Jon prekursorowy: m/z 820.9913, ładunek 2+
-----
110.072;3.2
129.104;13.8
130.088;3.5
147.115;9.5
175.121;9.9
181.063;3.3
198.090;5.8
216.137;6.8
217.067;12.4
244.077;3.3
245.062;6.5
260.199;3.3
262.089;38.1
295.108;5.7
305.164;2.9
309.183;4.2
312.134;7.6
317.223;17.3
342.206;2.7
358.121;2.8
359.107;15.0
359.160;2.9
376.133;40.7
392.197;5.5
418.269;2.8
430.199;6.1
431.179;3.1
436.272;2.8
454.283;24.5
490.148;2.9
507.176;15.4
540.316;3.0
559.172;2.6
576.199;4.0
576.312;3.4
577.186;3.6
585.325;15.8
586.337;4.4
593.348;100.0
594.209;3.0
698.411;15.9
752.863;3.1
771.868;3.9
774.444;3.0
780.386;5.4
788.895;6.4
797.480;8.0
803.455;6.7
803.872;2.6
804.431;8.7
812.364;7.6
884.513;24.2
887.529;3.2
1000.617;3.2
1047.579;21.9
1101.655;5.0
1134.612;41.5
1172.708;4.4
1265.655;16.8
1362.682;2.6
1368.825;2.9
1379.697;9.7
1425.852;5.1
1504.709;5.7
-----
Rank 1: SKGPVATLLVQEGTLK
Confidence in the match: highly likely, 90%
Competing matches: nothing close
Modified residues: none
Elemental formula: C73H129N19O23
Mass error: +10.5 ppm
Share of listed intensity explained: 11%
Bonds covered: 10 of 15
Neutral mass: 1639.968 Da
Order taken from the database: S1-K2, P4-V5, V10-E12, G13-T14
Fragment annotation: 129.104 is y1-H2O, 130.088 is y1-NH3, 147.115 is y1, 216.137 is b2, 260.199 is y2, 418.269 is y4, 540.316 is b6, 774.444 is y7, 887.529 is y8, 1000.617 is y9, 1101.655 is y10, 1172.708 is y11, 1368.825 is y13, 1425.852 is y14
Likely interfering peptide: M(ox)NNMSYSVLMHGLK [z=2] - 262.089 is b2, 317.223 is y3, 376.133 is b3, 454.283 is y4, 507.176 is b4, 585.325 is y5, 594.209 is b5, 698.411 is y6, 797.480 is y7, 884.513 is y8, 1047.579 is y9, 1134.612 is y10, 1265.655 is y11, 1379.697 is y12

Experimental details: enzyme=trypsin. MS/MS on Q Exactive HF-X, fragmentation by HCD.